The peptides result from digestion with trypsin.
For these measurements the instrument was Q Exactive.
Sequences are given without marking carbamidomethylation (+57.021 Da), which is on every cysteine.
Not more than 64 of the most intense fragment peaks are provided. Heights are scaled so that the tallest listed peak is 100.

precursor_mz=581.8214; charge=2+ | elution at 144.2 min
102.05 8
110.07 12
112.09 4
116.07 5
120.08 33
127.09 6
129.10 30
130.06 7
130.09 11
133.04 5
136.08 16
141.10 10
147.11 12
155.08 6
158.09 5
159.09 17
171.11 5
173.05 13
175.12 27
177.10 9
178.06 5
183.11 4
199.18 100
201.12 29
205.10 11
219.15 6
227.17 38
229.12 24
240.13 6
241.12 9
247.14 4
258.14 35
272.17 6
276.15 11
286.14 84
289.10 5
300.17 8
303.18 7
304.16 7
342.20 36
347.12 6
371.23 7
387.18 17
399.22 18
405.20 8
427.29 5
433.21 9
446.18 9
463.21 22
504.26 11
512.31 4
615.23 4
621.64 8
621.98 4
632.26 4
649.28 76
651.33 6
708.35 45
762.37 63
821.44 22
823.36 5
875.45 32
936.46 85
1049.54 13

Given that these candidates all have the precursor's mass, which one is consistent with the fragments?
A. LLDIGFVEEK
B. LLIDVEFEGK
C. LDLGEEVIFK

Chosen: A (LLDIGFVEEK). Matches (b and y ions) = 12 for A, 5 for B and 6 for C.

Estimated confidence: 0.99
Peaks accounted for:
102.05	Imm-E
120.08	Imm-F
129.10	y1-H2O+
130.09	y1-NH3+
147.11	y1+
171.11	internal-IG
177.10	internal-GF-CO
199.18	a2+
201.12	internal-LD-CO
205.10	internal-GF
219.15	internal-FV-CO
227.17	b2+
229.12	internal-LD
247.14	internal-FV
258.14	y2-H2O+
276.15	y2+
304.16	internal-GFV
342.20	b3+
387.18	y3-H2O+
405.20	y3+
433.21	internal-DIGF
504.26	y4+
512.31	b5+
651.33	y5+
708.35	y6+
821.44	y7+
936.46	y8+
1049.54	y9+
Further peaks fit a co-eluting peptide: DGLLLWCQR (2+, m/z 580.80): b2+ 173.05, y1+ 175.12, b3+ 286.14, y2+ 303.18, b4+ 399.22, y3+ 463.21, y4+ 649.28, y5+ 762.37, y6+ 875.45